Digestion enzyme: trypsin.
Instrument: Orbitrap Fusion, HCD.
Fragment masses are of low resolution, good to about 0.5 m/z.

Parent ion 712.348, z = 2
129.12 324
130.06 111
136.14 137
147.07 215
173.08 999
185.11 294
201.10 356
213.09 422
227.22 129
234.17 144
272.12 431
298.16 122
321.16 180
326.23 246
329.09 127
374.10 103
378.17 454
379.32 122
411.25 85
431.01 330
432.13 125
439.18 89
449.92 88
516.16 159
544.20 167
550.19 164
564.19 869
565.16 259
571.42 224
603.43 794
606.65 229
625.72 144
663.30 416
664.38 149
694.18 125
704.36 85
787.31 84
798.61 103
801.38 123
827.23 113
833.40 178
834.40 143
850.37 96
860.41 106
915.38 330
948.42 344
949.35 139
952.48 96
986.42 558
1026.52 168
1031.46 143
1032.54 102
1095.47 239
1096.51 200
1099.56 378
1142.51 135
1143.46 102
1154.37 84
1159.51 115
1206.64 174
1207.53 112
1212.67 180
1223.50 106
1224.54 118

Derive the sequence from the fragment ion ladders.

Since the precursor at m/z 712.348 has charge 2+, its neutral mass is 1422.681 Da.

y ions, from the C-terminus, starting at water plus a proton (19.018):
y1 147.07: +128.05 = K/Q
y2 234.17: +87.10 = S
y3 321.16: +86.99 = S
y4 378.17: +57.01 = G
y5 564.19: +186.02 = W
y6 663.30: +99.11 = V
y8 833.40: +170.10 = maybe A + V, or G + L/I; order not shown
y9 948.42: +115.02 = D
y10 1095.47: +147.05 = maybe F, or M(+15.99)
y11 1223.50: +128.03 = K/Q
Subtract the last y ion from the whole peptide (MH+): 200.19 = maybe A + E, or C + P, or L/I + S, or T + V; order not shown

Reading the b ions from the N-terminus, with a proton (1.007) as the start:
b2 201.10: +200.09 = maybe A + E, or C + P, or L/I + S, or T + V; order not shown
b3 329.09: +127.99 = K/Q
b ion 860.41: +531.32 = a stretch that the mass alone does not identify

These steps get as far as [200.09](K/Q)[147.05]D[170.10]VWGSS(K/Q), leaving the gaps open.

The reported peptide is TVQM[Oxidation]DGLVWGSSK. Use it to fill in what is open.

- TV: calculated 200.116, observed 200.09
- M[Oxidation]: calculated 147.035, observed 147.05
- GL: calculated 170.106, observed 170.10
Its calculated mass is 1422.681 Da, and the precursor gives 1422.681.

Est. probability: 99%
Fragment ions: 129.12 is y1-H2O, 147.07 is y1, 173.08 is a2, 201.10 is b2, 234.17 is y2, 321.16 is y3, 329.09 is b3, 378.17 is y4, 379.32 is y4 isotope, 564.19 is y5, 565.16 is y5 isotope, 603.43 is y11-H2O++, 663.30 is y6, 664.38 is y6 isotope, 833.40 is y8, 860.41 is b8, 948.42 is y9, 949.35 is y9 isotope, 1095.47 is y10, 1096.51 is y10 isotope, 1223.50 is y11